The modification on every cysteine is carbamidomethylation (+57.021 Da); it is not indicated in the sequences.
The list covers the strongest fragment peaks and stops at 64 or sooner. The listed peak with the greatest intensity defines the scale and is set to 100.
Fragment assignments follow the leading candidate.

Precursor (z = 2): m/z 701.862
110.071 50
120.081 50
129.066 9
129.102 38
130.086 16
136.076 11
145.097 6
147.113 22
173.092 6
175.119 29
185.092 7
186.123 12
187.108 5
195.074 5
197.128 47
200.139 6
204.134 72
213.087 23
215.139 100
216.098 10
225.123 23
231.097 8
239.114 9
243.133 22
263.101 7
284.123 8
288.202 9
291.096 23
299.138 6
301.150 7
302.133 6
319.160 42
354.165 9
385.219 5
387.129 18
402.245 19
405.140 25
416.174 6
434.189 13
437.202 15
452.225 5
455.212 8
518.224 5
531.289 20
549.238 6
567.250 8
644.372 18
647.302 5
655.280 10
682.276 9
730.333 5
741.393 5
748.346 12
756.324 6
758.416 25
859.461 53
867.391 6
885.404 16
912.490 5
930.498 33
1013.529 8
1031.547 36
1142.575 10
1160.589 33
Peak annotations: y1 (175.119), y2 (288.202), y3 (402.245), y4 (531.289), y5 (644.372), y6 (758.416), y7 (859.461), y8 (930.498), y9 (1031.547), y10 (1160.589), b2 (243.133), y3-NH3 (385.219), y6-NH3 (741.393), y8-H2O (912.490), y9-H2O (1013.529), y10-H2O (1142.575), b2-H2O (225.123), b3-H2O (354.165), b4-H2O (455.212), a2 (215.139), int. TA-CO (145.097), int. TA (173.092), int. ET-H2O (213.087), int. TN (216.098), int. ET (231.097), int. ETA-H2O (284.123), int. ETA (302.133)
Candidate sequences:
- EIETATNLENIR | very high
Molecular formula: C58H99N17O23
Calculated mass: 1401.7100 Da
Share of listed intensity explained: 47%
Neutral mass: 1401.709 Da

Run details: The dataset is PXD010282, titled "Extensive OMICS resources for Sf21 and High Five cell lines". The study covers Spodoptera frugiperda and Trichoplusia ni. Conditions of this sample: strain: Sf21; material: cells; extract: tryptic peptides, high pH reversed-phase prefractionated; method: MaxQuant Andromeda peak list, HCD FTMS. The proteins underwent trypsin digestion. Fragments with a clear isotope pattern were recalculated as singly charged ions.